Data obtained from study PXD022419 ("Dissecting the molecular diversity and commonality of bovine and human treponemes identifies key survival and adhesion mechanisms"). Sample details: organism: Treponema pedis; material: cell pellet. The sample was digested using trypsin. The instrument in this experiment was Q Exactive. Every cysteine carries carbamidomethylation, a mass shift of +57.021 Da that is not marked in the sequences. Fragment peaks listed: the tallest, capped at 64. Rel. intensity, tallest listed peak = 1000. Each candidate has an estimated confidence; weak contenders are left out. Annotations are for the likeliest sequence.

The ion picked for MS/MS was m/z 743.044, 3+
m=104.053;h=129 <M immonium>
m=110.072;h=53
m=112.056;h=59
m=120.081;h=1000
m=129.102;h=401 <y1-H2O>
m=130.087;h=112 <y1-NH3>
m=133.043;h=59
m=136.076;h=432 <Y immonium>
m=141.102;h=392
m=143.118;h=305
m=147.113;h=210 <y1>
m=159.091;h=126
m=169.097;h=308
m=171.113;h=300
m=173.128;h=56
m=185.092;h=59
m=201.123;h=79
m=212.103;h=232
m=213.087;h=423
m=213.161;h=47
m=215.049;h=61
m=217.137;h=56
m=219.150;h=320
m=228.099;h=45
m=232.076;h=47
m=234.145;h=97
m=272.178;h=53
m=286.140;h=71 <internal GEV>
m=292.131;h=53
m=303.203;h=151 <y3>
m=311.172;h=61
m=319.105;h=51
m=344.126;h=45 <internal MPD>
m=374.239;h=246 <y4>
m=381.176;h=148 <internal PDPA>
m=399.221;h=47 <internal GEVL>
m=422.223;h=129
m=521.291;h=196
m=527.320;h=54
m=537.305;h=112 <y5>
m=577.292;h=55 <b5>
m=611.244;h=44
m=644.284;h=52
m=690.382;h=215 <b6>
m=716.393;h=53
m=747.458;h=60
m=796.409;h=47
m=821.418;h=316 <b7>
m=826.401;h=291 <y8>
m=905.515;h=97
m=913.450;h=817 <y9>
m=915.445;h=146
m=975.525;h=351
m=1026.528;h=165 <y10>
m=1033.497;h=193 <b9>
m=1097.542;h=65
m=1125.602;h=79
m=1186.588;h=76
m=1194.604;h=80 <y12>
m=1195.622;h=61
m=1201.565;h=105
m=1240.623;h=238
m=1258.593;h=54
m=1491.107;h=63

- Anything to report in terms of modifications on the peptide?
  Modifications to report: none.

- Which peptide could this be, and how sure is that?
  YKGEVLMPDPAISGTMYAGVK
Confidence in the match: 99%
Next best: none found